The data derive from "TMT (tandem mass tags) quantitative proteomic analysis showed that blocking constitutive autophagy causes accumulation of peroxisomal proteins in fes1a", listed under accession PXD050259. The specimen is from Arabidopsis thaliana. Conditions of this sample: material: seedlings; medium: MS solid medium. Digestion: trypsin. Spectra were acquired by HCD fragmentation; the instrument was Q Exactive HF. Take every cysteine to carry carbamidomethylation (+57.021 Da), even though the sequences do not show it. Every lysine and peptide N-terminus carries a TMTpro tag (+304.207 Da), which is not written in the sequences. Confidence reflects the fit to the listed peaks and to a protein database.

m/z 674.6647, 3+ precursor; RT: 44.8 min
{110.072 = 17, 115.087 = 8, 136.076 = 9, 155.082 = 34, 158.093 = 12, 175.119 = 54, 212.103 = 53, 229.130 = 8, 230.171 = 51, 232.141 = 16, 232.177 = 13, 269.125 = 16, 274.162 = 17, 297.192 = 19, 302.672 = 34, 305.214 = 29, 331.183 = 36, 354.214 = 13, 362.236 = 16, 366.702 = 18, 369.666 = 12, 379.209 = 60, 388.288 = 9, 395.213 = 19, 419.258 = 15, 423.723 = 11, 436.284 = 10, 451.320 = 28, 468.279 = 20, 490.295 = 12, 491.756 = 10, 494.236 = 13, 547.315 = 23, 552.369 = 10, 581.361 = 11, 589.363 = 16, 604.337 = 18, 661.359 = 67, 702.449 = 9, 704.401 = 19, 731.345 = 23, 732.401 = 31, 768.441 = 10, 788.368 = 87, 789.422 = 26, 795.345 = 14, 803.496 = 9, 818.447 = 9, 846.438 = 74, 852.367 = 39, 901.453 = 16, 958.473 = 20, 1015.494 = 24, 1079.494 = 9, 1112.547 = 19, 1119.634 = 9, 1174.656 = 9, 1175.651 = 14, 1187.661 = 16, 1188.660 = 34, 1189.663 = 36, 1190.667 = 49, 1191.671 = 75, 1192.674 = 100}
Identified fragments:
* 175.12 = y1 +R
* 232.14 = y2 +G
* 379.21 = y3 +F
* 494.24 = y4 +D
* 369.67 = y6²⁺ +PM(ox)
* 795.35 = y7 +G
* 852.37 = y8 +G
* 1079.49 = y11 +GGL
* 362.24 = b1 +G
* 419.26 = b2 +G
* 547.32 = b3 +Q
* 604.34 = b4 +G
* 661.36 = b5 +G
* 732.40 = b6 +A
* 789.42 = b7 +G
* 846.44 = b8 +G
* 158.09 = y1-NH3
* 731.35 = y7-CH4SO
* 788.37 = y8-CH4SO
* 901.45 = y9-CH4SO
* 958.47 = y10-CH4SO
* 1015.49 = y11-CH4SO
* 1112.55 = y12-CH4SO
* 704.40 = a6
* 818.45 = a8
* 212.10 = int. GGP
* 269.13 = int. GGPG
* 305.21 = whole tag
Best hit: GGQGGAGGPGGLGGPM(ox)DFGR (0.99)
Molecular formula: C78[13C]7H133N25[15N]2O28S; Bond coverage: 16 of 19; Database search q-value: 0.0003; Neutral mass: 2020.972 Da; Residues whose order the peaks leave open: G10-L12, P15-M16